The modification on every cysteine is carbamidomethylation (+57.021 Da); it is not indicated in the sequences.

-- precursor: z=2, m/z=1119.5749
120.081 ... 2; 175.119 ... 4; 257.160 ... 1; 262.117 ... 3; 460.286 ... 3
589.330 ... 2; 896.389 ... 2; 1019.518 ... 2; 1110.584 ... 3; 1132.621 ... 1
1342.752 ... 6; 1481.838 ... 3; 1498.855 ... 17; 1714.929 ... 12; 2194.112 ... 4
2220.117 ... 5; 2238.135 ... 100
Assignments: 175.119 y1; 460.286 y4; 589.330 y5; 1132.621 y10; 1342.752 y12; 1498.855 y13; 1714.929 y15; 262.117 b2; 896.389 b7; 257.160 y2-NH3; 1481.838 y13-NH3; 2238.135 precursor; 120.081 imm F
Sequence: FNFDTDRPLLSTLEESVVR - near certain
Chemical formula: C99H156N26O33
Calculated monoisotopic mass: 2237.1328 Da
Precursor error: +1.1 ppm
Intensity explained: 91%
Stretches of unproven order: F1-N2, F3-D4, T5-D6, P8-L9, L10-E14, S16-V18

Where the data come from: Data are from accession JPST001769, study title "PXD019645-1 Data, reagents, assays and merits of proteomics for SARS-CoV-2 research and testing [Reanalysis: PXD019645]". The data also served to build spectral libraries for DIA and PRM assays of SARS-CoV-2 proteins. Enzymatic digestion was performed using trypsin. Data were collected on Orbitrap Fusion Lumos.